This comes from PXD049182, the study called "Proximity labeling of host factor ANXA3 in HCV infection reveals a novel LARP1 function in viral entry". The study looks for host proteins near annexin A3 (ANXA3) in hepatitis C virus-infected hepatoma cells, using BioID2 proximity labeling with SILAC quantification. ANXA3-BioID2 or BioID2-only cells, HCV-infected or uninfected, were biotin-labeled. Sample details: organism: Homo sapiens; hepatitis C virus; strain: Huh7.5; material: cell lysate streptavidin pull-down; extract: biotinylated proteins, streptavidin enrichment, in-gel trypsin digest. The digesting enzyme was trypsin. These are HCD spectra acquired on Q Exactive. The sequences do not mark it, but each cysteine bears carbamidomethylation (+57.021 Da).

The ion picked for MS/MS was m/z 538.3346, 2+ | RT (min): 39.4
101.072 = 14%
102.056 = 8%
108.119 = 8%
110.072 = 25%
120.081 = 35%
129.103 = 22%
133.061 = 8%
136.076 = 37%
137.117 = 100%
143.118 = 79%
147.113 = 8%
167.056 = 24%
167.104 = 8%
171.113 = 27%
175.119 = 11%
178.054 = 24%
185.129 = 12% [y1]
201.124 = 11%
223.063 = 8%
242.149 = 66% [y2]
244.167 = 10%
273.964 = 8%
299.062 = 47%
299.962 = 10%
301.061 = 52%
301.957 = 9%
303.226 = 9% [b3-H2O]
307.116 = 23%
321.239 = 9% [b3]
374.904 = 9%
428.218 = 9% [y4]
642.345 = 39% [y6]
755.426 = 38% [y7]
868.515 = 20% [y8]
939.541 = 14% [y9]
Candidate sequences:
1. K(+8)ALLTLADGR(+10) (near certain)
Modifications: a heavy SILAC label on K1 and a heavy SILAC label on R10
Precursor mass error: +2.8 ppm
Intensity explained: 25%
Protein match: Annexin A3 (ANXA3, P12429)
Measured neutral mass: 1074.655 Da